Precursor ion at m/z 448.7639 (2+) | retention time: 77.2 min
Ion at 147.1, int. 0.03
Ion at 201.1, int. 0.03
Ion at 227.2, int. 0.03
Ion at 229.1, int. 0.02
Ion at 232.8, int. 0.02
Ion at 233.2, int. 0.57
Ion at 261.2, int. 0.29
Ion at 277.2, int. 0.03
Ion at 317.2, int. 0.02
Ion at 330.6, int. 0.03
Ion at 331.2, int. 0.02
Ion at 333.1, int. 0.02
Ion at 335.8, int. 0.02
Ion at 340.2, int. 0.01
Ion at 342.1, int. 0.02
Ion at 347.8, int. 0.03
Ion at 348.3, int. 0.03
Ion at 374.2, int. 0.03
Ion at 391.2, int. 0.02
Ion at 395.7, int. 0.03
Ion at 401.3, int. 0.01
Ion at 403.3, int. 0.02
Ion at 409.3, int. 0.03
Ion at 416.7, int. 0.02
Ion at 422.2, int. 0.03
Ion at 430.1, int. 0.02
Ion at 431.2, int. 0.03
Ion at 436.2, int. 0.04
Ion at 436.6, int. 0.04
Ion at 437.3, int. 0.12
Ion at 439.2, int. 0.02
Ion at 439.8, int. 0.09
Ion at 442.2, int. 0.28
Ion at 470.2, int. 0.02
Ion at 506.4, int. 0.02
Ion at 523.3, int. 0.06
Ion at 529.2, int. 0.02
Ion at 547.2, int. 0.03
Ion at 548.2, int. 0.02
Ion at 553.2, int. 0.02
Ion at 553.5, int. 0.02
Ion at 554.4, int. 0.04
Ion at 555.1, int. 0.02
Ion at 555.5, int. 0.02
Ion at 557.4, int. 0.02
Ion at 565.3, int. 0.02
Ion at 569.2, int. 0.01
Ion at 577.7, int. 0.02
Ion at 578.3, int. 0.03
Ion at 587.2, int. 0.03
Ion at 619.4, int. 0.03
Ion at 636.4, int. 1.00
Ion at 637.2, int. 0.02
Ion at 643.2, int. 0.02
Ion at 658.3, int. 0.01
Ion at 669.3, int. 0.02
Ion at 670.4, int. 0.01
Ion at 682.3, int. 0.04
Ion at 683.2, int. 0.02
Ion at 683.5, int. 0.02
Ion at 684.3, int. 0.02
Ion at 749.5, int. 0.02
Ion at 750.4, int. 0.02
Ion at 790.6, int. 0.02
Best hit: FILNYVK
Conf.: highly likely, 95%
Modified residues: none; Calculated mass: 895.5167 Da; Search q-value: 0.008; From protein: Cyclin-like domain-containing protein (AB1Y20_011568, A0AB34IK58); Precursor neutral mass: 895.513 Da; Residues whose order the peaks leave open: F1-I2, Y5-V6
Fragment assignments: 147.1 (y1), 233.2 (a2), 261.2 (b2), 374.2 (b3), 409.3 (y3), 439.8 (prec-H2O++), 523.3 (y4), 619.4 (y5-NH3), 636.4 (y5), 637.2 (y5 13C)

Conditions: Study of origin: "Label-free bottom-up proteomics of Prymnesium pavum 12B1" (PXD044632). The analysed material came from Prymnesium parvum. Recorded for this sample: strain: 12B1; material: lyophilized cell pellet; extract: tryptic peptides (urea/SDS lysate). Protease used: trypsin. Which instrument and fragmentation? Orbitrap Fusion and CID. Fragments were measured at unit resolution, so match them within 0.5 m/z.